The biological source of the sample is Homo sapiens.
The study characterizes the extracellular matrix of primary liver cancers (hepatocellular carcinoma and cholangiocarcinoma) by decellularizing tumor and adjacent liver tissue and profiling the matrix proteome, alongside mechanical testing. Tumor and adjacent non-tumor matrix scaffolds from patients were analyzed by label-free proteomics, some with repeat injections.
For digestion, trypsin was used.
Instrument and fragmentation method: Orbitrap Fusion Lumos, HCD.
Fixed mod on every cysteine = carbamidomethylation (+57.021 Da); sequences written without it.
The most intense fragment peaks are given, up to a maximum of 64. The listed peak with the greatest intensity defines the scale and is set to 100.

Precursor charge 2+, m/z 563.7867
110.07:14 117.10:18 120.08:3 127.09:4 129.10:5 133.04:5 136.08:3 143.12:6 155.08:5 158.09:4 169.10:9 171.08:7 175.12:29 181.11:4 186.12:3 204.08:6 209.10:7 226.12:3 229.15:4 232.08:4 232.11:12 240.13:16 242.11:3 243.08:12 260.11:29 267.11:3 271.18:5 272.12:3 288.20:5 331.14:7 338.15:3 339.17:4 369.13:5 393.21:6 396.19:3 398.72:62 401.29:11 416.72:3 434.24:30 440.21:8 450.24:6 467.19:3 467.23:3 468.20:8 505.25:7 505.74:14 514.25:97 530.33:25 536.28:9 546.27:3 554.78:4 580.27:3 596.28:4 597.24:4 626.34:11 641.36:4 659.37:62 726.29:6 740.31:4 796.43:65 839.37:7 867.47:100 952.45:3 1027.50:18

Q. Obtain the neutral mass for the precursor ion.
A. 1125.559 Da [(m/z − 1.00728) × 2].

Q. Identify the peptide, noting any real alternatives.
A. VCAHEELLR
Reliability: 99%

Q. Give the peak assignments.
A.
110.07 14 imm. H
117.10 18 unknown
120.08 3 unknown
127.09 4 unknown
129.10 5 unknown
133.04 5 imm. C(cam)
136.08 3 unknown
143.12 6 unknown
155.08 5 unknown
158.09 4 y1-NH3
169.10 9 unknown
171.08 7 unknown
175.12 29 y1
181.11 4 int AH-CO
186.12 3 unknown
204.08 6 int CA-CO
209.10 7 int AH
226.12 3 unknown
229.15 4 unknown
232.08 4 int CA
232.11 12 a2
240.13 16 unknown
242.11 3 unknown
243.08 12 unknown
260.11 29 b2
267.11 3 int HE
271.18 5 y2-NH3
272.12 3 unknown
288.20 5 y2
331.14 7 b3
338.15 3 int AHE
339.17 4 unknown
369.13 5 int CAH
393.21 6 unknown
396.19 3 unknown
398.72 62 y6(2+)
401.29 11 y3
416.72 3 unknown
434.24 30 y7(2+)
440.21 8 a4
450.24 6 unknown
467.19 3 int AHEE
467.23 3 unknown
468.20 8 b4
505.25 7 y8-H2O(2+)
505.74 14 y8-NH3(2+)
514.25 97 y8(2+)
530.33 25 y4
536.28 9 unknown
546.27 3 unknown
554.78 4 precursor-H2O(2+)
580.27 3 unknown
596.28 4 unknown
597.24 4 b5
626.34 11 unknown
641.36 4 y5-H2O
659.37 62 y5
726.29 6 b6
740.31 4 unknown
796.43 65 y6
839.37 7 b7
867.47 100 y7
952.45 3 b8
1027.50 18 y8

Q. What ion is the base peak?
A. At m/z 867.47: y7, corresponding to the last 7 residues (AHEELLR), charge 1+.

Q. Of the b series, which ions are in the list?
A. b2, b3, b4, b5, b6, b7 and b8.